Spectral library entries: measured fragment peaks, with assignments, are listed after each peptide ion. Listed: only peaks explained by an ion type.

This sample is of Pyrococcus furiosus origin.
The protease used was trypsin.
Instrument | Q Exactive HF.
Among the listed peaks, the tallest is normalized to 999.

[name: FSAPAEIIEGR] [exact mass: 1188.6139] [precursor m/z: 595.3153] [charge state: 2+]
- 120.081=999 imm. F
- 141.103=377 internal AP-CO
- 169.097=466 internal AP
- 175.118=147 y1
- 207.112=180 a2
- 217.097=876 b2-H2O
- 232.141=235 y2
- 298.139=268 internal PAE
- 442.746=248 y8^2+
- 474.264=237 y4
- 587.345=218 y5
- 716.393=350 y6
- 787.431=632 y7
- 884.482=689 y8
- 1042.557=162 y10
END
Match confidence: secure, 99%

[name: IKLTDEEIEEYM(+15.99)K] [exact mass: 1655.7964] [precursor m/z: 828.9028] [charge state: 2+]
- 129.103=999 y1-H2O
- 136.076=65 imm. Y
- 147.113=154 y1
- 224.176=13 b2-H2O
- 242.186=152 b2
- 294.149=61 y2
- 337.260=22 b3-H2O
- 343.236=17 internal KLT
- 355.271=86 b3
- 372.176=37 internal EEI
- 374.119=13 internal DEE
- 393.215=51 y3-CH4SO
- 457.214=55 y3
- 522.259=36 y4-CH4SO
- 586.252=25 y4
- 651.296=44 y5-CH4SO
- 715.295=40 y5
- 772.366=22 y12^2+
- 1201.508=15 y9
- 1238.551=78 y10-CH4SO
- 1302.556=50 y10
- 1351.627=110 y11-CH4SO
- 1415.621=41 y11
END
Match confidence: probable, 90%